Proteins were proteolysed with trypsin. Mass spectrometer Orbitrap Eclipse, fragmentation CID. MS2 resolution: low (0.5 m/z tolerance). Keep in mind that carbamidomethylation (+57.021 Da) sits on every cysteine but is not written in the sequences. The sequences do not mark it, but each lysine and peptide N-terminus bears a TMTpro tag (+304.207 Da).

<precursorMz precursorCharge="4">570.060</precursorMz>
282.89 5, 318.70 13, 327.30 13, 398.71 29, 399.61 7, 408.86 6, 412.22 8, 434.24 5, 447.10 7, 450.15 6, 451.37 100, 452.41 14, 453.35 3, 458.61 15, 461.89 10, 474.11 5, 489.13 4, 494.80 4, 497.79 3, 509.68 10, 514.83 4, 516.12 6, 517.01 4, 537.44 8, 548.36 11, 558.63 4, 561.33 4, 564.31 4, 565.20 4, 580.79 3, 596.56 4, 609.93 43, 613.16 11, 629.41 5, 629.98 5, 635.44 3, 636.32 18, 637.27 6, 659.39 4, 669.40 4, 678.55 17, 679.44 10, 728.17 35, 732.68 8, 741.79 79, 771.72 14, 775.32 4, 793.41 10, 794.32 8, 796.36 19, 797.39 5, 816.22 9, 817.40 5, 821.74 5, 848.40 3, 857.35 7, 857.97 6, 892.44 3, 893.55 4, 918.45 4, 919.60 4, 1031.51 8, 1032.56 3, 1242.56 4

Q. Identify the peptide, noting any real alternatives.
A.
  EMACPYSVLVSGDIK: 0.99

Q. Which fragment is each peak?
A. b3++ at 318.70, b4++ at 398.71, y5++ at 412.22, b1 at 434.24, y1 at 451.37, y1 M+1 at 452.41, y6++ at 461.89, a2 at 537.44, y2 at 564.31, b3 at 636.32, b3 M+1 at 637.27, b9++ at 678.55, b10++ at 728.17, y11++ at 741.79, b11++ at 771.72, b4 at 796.36, b4 M+1 at 797.39, y12++ at 821.74, b5 at 893.55, b8 at 1242.56

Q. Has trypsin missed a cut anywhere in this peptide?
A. Missed sites: 0.

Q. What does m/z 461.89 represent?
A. m/z 461.89 is assigned as y6++, that is, the last 6 residues (VSGDIK), charge 2+.

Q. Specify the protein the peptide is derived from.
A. Protein FAM98B (Fam98b, Q80VD1), residues 90 to 104.